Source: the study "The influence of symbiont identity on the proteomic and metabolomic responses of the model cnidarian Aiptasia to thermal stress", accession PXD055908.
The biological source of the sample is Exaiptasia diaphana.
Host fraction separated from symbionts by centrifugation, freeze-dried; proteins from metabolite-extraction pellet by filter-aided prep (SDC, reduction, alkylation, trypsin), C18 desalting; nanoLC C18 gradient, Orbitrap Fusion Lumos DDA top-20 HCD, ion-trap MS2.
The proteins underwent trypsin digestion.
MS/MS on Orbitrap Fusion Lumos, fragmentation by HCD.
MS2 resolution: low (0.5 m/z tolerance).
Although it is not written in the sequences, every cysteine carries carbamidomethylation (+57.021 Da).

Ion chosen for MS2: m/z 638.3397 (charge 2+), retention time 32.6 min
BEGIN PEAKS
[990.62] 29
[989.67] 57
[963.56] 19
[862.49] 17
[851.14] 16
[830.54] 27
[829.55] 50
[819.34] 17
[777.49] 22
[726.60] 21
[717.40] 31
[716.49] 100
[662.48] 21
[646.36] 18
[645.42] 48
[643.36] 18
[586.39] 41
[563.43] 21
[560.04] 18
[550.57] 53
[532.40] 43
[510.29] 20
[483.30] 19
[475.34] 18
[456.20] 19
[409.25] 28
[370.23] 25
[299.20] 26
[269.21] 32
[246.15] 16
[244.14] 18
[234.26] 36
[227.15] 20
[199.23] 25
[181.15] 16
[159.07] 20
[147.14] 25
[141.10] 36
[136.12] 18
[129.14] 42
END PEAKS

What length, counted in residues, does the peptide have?
Peptide length = 12 residues.

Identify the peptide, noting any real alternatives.
GTQCIAINAISK
Confidence in the match: very high, 99%

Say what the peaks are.
y7 = 716.49, y9 = 989.67, y8 = 829.55, y6 = 645.42, y5 = 532.40, y1-18 = 129.14, b2-18 = 141.10, y2 = 234.26, b3-18 = 269.21, y7 M+1 = 717.40, y9 M+1 = 990.62, y8 M+1 = 830.54, y1 = 147.14, b2 = 159.07, y6 M+1 = 646.36

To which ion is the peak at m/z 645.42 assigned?
The annotation at m/z 645.42 is y6, which stands for the last 6 residues (INAISK), charge 1+.

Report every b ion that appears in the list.
b2.

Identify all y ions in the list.
y1, y2, y5, y6, y7, y8 and y9.

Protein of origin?
Arginine kinase (A0A913X8W0), residues 34 to 45.